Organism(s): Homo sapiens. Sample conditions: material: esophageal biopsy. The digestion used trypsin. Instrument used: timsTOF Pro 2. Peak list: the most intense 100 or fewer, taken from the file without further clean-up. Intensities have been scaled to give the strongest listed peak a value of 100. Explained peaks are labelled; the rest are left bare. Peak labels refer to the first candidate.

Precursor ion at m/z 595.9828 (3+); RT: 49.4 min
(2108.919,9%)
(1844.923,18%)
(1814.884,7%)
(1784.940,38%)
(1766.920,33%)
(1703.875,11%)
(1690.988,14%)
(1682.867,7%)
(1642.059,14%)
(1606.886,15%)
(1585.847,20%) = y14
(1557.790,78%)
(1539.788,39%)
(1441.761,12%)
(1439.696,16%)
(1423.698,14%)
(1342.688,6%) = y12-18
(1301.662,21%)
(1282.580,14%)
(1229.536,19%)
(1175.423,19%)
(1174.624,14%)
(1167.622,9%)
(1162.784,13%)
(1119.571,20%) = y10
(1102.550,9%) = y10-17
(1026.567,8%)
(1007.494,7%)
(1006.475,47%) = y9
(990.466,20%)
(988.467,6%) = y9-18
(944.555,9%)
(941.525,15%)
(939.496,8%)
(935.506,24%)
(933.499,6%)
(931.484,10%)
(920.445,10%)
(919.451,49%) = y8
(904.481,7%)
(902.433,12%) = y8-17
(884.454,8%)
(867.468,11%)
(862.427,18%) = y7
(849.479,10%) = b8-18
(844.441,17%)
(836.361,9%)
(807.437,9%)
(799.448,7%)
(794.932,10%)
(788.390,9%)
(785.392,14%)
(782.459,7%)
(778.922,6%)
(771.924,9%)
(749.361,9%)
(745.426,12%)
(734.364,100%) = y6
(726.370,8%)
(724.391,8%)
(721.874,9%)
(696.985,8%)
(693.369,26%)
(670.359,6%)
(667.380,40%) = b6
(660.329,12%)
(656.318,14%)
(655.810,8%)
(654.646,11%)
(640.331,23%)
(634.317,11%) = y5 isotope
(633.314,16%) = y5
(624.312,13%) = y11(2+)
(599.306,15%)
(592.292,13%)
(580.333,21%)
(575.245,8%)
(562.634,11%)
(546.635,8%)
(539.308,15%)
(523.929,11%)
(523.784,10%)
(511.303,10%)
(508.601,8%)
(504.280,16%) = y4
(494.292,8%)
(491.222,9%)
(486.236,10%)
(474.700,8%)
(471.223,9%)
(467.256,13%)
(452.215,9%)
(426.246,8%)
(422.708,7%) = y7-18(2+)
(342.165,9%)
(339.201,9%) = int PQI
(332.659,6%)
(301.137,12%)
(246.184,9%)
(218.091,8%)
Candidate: ISPQIQLSGQTEQTQK
Reliability: near certain
Calculated mass: 1784.9268 Da
Precursor mass error: -0.2 ppm
Explained intensity: 27%
Protein's organism: Homo sapiens
Residues whose order the peaks leave open: I1-S2, P3-I5, Q13-K16